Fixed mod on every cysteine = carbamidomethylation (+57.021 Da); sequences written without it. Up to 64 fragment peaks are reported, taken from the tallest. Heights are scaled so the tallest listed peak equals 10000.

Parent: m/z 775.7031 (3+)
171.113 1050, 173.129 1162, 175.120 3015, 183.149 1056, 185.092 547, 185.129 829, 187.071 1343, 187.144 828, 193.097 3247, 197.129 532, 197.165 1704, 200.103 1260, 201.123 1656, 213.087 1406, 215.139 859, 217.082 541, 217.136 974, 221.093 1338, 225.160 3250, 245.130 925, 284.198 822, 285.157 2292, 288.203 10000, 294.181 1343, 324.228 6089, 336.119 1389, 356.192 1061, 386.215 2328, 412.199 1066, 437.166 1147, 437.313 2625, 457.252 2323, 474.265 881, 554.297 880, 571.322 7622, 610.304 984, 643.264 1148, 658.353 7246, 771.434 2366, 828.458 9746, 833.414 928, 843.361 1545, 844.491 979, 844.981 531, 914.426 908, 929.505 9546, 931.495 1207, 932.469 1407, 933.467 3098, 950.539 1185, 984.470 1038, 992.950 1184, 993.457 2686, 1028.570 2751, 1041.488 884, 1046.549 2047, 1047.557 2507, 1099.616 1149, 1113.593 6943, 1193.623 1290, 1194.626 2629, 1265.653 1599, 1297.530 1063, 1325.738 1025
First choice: GYDTFACAGPWAVTGLSPADLR [99%]
Mods: only the fixed ones; Chemical formula: C104H153N27O32S; Calculated monoisotopic mass: 2324.0896 Da; Precursor mass error: -0.9 ppm; Share of listed intensity explained: 52%; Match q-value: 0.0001; Protein: Fumarylacetoacetate hydrolase family protein (MXAN_5926, Q1CZW0); Precursor neutral mass: 2324.087 Da
Identified fragments:
171.113 1050 <AV internal>, 173.129 1162 <VT-CO internal>, 175.120 3015 <y1>, 183.149 1056 <none>, 185.092 547 <SP internal>, 185.129 829 <none>, 187.071 1343 <AD internal>, 187.144 828 <none>, 193.097 3247 <a2>, 197.129 532 <none>, 197.165 1704 <none>, 200.103 1260 <none>, 201.123 1656 <VT internal>, 213.087 1406 <none>, 215.139 859 <none>, 217.082 541 <DT internal>, 217.136 974 <none>, 221.093 1338 <b2>, 225.160 3250 <none>, 245.130 925 <none>, 284.198 822 <none>, 285.157 2292 <none>, 288.203 10000 <y2>, 294.181 1343 <none>, 324.228 6089 <none>, 336.119 1389 <b3>, 356.192 1061 <none>, 386.215 2328 <y7^2>, 412.199 1066 <AGPW internal>, 437.166 1147 <b4>, 437.313 2625 <none>, 457.252 2323 <none>, 474.265 881 <y4>, 554.297 880 <y5-NH3>, 571.322 7622 <y5>, 610.304 984 <none>, 643.264 1148 <none>, 658.353 7246 <y6>, 771.434 2366 <y7>, 828.458 9746 <y8>, 833.414 928 <none>, 843.361 1545 <none>, 844.491 979 <none>, 844.981 531 <none>, 914.426 908 <none>, 929.505 9546 <y9>, 931.495 1207 <none>, 932.469 1407 <none>, 933.467 3098 <none>, 950.539 1185 <none>, 984.470 1038 <none>, 992.950 1184 <none>, 993.457 2686 <none>, 1028.570 2751 <y10>, 1041.488 884 <none>, 1046.549 2047 <none>, 1047.557 2507 <none>, 1099.616 1149 <y11>, 1113.593 6943 <none>, 1193.623 1290 <none>, 1194.626 2629 <none>, 1265.653 1599 <none>, 1297.530 1063 <b12>, 1325.738 1025 <none>

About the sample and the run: Source organism: Myxococcus xanthus DK 1622. The sample: strain: DK1622 derivative. Proteolysis was carried out with trypsin. The instrument was Q Exactive.